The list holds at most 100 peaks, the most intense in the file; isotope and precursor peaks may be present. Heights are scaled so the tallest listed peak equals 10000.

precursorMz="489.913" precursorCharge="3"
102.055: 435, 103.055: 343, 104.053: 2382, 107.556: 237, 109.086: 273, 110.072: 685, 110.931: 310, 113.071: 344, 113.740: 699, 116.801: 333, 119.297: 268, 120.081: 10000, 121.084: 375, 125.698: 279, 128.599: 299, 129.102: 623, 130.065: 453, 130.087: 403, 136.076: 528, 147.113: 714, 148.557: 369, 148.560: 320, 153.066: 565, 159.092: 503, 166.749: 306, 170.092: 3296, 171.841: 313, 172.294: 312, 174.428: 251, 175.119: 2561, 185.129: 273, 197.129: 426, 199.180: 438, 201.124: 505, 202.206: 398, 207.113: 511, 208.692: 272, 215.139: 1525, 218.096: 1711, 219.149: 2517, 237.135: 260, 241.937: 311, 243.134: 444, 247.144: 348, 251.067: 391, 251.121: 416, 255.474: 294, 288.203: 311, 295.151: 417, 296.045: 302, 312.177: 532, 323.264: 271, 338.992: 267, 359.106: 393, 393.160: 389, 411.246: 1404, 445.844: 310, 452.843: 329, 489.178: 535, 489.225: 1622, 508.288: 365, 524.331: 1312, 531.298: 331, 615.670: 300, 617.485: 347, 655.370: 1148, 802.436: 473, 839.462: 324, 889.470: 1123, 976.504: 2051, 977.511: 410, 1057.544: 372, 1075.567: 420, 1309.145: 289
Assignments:
y1	175.119
y2	312.177
y3	411.246
y4	524.331
y5	655.370
y6	802.436
y7	889.470
y8	976.504
y9	1075.567
b3	393.160
y2-NH3	295.151
a2	218.096
internal FV-CO	219.149
internal VH	237.135
internal FV	247.144
immonium M	104.053
immonium H	110.072
immonium F	120.081
immonium F isotope	121.084
y8 isotope	977.511
Call: NMFVSSFMLVHR
Confidence: confident
Chemical formula: C66H102N18O16S2
Monoisotopic mass: 1466.7163 Da
Matched intensity: 54%
Cleavages seen: 9 of 11
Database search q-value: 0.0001
Order not fixed by the main ion series: N1-F3

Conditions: Proteins were proteolysed with trypsin. The experiment used Q Exactive as its mass spectrometer.